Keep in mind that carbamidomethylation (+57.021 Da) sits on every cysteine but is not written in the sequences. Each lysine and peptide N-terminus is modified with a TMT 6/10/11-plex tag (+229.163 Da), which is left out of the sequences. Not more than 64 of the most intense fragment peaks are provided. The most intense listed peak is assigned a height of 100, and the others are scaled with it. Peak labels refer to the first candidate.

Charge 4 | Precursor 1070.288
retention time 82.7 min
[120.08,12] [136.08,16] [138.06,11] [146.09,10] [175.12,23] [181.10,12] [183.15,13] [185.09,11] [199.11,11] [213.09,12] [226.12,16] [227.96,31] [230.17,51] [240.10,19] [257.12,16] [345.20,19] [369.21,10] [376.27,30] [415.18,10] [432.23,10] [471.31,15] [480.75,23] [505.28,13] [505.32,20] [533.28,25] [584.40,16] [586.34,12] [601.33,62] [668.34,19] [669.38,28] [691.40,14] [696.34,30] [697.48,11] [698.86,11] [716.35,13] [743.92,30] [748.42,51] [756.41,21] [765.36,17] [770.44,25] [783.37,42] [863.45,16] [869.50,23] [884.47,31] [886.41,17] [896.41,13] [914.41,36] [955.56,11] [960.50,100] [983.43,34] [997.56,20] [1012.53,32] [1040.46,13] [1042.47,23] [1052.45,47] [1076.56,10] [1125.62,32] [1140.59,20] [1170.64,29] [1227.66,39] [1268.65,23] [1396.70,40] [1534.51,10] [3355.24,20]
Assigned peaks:
- 376.27: y1
- 505.32: y2
- 691.40: y3
- 748.42: y4
- 863.45: y5
- 432.23: y5 2+
- 960.50: y6
- 480.75: y6 2+
- 1170.64: y8
- 1227.66: y9
- 669.38: b3
- 756.41: b4
- 884.47: b5
- 1012.53: b6
- 1140.59: b7
- 1268.65: b8
- 1396.70: b9
- 369.21: int PTAV
- 136.08: immonium Y
- 230.17: intact tag
Ranked matches: {"YLYSQQQQQPTAVTAQVTQDDEDALGPLPDGWEK": "90%"}
Bonds covered: 15 of 33
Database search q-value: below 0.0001
Protein: E3 ubiquitin-protein ligase Su(dx) (Su(dx), Q9Y0H4)
Position in protein: 452-485
Taxon: Drosophila melanogaster
Residues the ladder does not order: Y1-Y3, P10-L25, P27-L28

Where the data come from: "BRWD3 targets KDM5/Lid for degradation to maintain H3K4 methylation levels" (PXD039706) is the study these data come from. The sample comes from Drosophila melanogaster. Conditions of this sample: material: embryos; time: 18-24 h after egg laying; extract: anti-HA immunoprecipitation; mixed conditions: BRWD3-HA IP and Oregon-R control IP, 3 replicates each. Proteins were proteolysed with trypsin. Acquisition details: instrument Orbitrap Fusion, fragmentation HCD.